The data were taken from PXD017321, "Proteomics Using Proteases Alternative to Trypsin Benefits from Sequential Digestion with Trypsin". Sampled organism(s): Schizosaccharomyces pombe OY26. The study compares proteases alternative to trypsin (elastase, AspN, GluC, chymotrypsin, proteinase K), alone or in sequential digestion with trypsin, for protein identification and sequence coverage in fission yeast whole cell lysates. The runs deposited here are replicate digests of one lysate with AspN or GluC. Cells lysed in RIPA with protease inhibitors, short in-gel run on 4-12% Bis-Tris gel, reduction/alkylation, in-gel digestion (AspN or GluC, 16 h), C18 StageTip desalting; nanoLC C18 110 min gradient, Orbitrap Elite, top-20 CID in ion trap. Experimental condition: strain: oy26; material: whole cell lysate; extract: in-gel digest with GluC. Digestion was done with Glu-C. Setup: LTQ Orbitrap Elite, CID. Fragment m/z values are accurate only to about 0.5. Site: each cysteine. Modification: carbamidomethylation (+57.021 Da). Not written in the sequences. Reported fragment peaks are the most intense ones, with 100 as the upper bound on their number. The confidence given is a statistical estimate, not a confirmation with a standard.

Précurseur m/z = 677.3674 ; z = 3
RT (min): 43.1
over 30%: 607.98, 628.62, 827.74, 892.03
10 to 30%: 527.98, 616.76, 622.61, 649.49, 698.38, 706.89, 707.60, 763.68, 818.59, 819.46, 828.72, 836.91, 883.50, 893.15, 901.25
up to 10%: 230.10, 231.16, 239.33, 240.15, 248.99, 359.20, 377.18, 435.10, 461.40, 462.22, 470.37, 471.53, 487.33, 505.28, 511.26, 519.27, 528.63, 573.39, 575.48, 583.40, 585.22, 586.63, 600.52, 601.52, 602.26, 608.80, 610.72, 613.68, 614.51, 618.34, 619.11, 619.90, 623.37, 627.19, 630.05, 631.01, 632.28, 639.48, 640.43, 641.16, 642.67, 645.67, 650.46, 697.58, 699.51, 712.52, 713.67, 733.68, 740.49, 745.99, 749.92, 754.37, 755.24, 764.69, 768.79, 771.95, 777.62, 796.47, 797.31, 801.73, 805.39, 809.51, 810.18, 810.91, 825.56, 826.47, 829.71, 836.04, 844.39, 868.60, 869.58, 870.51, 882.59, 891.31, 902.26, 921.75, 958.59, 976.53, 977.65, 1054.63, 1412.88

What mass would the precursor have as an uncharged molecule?
Applying (m/z − 1.00728) × 3 yields 2029.080 Da.

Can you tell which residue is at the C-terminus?
Glutamate, symbol E.

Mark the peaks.
248.99 (y2); 377.18 (y3); 505.28 (y4); 618.34 (y5); 976.53 (y8); 836.91 (y14++); 901.25 (y15++); 230.10 (b2); 740.49 (b6); 868.60 (b7); 470.37 (b8++); 1054.63 (b9); 527.98 (b9++); 585.22 (b10++); 649.49 (b11++); 1412.88 (b12); 706.89 (b12++); 763.68 (b13++); 827.74 (b14++); 891.31 (b15++); 628.62 (b16+++); 359.20 (y3-H2O); 844.39 (y7-H2O); 818.59 (b14-H2O++); 869.58 (b7 13C); 977.65 (y8 13C)

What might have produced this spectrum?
{"TKQLRLKADNEDIQKTE": "99%"}

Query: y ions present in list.
y2, y3, y4, y5, y8, y14 and y15.

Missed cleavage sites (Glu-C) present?
Cleavage was missed after E11, for a total of 1.

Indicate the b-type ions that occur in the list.
b2, b6, b7, b8, b9, b10, b11, b12, b13, b14, b15 and b16.